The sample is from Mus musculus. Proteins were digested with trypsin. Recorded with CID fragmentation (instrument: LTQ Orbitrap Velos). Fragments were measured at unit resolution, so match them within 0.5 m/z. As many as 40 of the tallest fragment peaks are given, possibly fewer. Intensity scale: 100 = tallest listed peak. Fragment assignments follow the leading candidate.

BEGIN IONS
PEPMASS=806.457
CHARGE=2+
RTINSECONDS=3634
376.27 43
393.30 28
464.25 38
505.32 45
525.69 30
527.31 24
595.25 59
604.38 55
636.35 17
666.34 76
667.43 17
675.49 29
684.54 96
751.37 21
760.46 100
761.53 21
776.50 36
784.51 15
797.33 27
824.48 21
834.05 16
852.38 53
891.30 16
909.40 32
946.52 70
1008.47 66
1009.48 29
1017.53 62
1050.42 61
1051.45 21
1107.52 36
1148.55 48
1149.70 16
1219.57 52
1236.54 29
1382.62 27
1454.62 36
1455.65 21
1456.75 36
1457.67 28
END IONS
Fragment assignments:
  376.27 y1
  393.30 b1
  464.25 b2
  505.32 y2
  595.25 b3
  604.38 y3
  666.34 b4
  667.43 b4 iso1
  760.46 y5
  761.53 y5 iso1
  797.33 p-18^2
  824.48 a5
  852.38 b5
  891.30 b6-18
  909.40 b6
  946.52 y6
  1008.47 b7
  1009.48 b7 iso1
  1017.53 y7
  1107.52 b8
  1148.55 y8
  1149.70 y8 iso1
  1219.57 y9
  1236.54 b9
Assignment: [+229.1629]-YAMAWGVVEK[+229.1629] (99%)
Mods: a TMT 6/10/11-plex tag on the N-terminus and a TMT 6/10/11-plex tag on K10; Monoisotopic mass: 1610.8896 Da; Bond coverage: 9 of 9; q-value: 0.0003; Protein match: Serine beta-lactamase-like protein LACTB, mitochondrial (Lactb, Q9EP89); Protein positions: 464-473